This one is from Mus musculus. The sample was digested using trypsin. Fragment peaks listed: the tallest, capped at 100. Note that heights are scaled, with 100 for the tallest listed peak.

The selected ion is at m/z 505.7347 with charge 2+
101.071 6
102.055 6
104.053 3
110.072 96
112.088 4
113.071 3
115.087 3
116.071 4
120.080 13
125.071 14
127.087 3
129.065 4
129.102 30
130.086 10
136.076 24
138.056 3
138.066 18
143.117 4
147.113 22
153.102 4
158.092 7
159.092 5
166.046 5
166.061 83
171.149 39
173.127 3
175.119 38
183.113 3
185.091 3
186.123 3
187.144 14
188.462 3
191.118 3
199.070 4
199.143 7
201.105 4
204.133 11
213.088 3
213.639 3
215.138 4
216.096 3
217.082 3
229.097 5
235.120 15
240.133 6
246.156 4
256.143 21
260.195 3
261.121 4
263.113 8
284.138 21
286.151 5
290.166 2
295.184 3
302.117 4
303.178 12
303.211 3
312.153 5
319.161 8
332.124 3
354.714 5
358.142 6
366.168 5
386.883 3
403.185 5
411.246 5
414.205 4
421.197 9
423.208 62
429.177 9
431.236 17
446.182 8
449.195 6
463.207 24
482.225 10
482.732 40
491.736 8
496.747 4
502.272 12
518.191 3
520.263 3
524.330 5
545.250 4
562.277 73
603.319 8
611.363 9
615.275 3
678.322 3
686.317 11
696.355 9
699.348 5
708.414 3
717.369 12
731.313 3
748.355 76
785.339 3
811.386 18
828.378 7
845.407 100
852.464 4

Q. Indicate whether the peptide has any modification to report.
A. Yep: formylation on the N-terminus and carbamidomethylation on C5.

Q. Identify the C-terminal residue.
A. Residue: arginine (R).

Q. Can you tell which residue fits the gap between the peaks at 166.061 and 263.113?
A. A gap of 97.052 fits proline (P), residue mass 97.053.

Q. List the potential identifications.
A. (+27.99)-HPWVC(+57.02)QR [fairly confident]

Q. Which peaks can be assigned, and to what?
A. 845.41 -> y6, 110.07 -> immonium H, 166.06 -> b1, 748.36 -> y5, 562.28 -> y4, 423.21 -> y6++, 175.12 -> y1, 463.21 -> y3, 284.14 -> int. PW, 256.14 -> int. PW-CO, 138.07 -> a1, 235.12 -> a2, 303.18 -> y2, 421.20 -> a3, 263.11 -> b2, 446.18 -> y3-NH3, 158.09 -> y1-NH3, 828.38 -> y6-NH3, 449.20 -> b3, 101.07 -> immonium Q, 159.09 -> immonium W, 366.17 -> y5-NH3++, 286.15 -> y2-NH3, 545.25 -> y4-NH3, 112.09 -> immonium R-NH3